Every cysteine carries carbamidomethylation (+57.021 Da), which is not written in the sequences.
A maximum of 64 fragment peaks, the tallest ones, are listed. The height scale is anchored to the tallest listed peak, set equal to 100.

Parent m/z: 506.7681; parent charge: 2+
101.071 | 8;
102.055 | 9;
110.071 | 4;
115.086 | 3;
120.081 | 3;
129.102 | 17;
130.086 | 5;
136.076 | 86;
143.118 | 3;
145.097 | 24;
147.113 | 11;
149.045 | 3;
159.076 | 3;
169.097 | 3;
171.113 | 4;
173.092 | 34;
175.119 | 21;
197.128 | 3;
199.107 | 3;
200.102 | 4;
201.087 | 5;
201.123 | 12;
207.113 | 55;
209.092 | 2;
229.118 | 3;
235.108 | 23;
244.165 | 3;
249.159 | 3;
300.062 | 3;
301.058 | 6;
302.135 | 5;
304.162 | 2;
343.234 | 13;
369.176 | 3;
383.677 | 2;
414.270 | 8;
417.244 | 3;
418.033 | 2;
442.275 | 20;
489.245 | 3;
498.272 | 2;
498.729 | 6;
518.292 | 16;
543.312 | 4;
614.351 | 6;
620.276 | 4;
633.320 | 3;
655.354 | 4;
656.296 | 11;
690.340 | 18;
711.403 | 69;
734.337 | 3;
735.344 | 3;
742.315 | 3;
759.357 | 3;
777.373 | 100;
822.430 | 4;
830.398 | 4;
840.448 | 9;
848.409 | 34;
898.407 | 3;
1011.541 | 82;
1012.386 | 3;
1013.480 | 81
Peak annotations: 147.113 [y1 +K], 343.234 [y3 +PV], 414.270 [y4 +A], 543.312 [y5 +E], 614.351 [y6 +A], 711.403 [y7 +P], 840.448 [y8 +E], 173.092 [b2 +TA], 302.135 [b3 +E], 129.102 [y1-H2O], 130.086 [y1-NH3], 822.430 [y8-H2O], 848.409 [b9-H2O], 145.097 [a2], 369.176 [AEPA internal], 102.055 [Imm-E]
Suggested sequence: TAEPAEAPVK
P(correct): 0.99
PTMs: none
Elemental formula: C44H73N11O16
Calculated monoisotopic mass: 1011.5237 Da
Mass error: -2.0 ppm
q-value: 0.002
Stretches of unproven order: T1-A2, P8-V9

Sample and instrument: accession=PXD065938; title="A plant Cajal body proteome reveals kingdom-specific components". The sample was obtained from Nicotiana benthamiana. Experimental condition: material: leaf nuclear fractions and isolated Cajal bodies; extract: fluorescence-activated sorted nuclei and particles, crosslink reversed; method: label-free, Orbitrap Exploris 480, top20 HCD; pooled peak list. Enzyme: trypsin. Where isotope peaks gave a fragment's charge, it was converted to its singly charged m/z.